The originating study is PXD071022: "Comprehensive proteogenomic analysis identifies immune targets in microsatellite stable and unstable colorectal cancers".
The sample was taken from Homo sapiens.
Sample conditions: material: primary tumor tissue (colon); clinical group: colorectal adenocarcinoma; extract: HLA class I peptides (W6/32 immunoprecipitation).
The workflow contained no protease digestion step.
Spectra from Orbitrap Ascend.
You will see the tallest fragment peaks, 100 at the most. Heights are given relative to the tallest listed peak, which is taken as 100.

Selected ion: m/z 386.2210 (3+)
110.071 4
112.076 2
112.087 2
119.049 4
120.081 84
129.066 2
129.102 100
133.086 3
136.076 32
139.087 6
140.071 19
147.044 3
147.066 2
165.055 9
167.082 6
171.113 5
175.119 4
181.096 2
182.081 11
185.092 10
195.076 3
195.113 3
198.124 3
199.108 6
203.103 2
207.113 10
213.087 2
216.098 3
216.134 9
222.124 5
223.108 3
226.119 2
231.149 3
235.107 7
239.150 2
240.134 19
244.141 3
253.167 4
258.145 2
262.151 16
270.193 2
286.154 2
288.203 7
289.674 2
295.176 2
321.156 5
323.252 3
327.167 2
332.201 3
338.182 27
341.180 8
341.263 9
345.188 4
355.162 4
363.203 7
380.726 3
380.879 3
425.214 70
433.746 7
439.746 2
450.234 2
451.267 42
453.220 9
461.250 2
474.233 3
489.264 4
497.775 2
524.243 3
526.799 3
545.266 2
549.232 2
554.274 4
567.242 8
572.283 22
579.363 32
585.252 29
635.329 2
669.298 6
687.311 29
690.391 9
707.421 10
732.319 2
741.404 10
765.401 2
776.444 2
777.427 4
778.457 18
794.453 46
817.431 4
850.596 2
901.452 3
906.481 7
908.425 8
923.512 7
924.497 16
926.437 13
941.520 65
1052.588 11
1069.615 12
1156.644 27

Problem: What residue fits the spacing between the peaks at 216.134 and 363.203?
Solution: The separation is 147.069, consistent with phenylalanine (F) at residue mass 147.068.

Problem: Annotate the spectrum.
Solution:
182.081,y1
338.182,y2
451.267,y3
579.363,y4
707.421,y5
794.453,y6
941.520,y7
1069.615,y8
216.134,b2
363.203,b3
450.234,b4
321.156,y2-NH3
690.391,y5-NH3
776.444,y6-H2O
777.427,y6-NH3
923.512,y7-H2O
924.497,y7-NH3
1052.588,y8-NH3
526.799,y8-NH3++
198.124,b2-H2O
199.108,b2-NH3
1156.644,p
207.113,int(FS-CO)
216.098,int(SQ)
235.107,int(FS)
270.193,int(IR)
112.087,imm. R-NH3
120.081,imm. F
136.076,imm. Y

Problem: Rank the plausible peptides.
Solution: SKFSQKIRY
Match confidence: almost certain
Lower-ranked matches: none

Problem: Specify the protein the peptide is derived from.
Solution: BCL2/adenovirus E1B 19 kDa protein-interacting protein 2 (BNIP2, Q12982), residues 266 to 274.

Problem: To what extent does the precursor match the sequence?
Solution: Expected m/z 386.2206; deviation +1.0 ppm.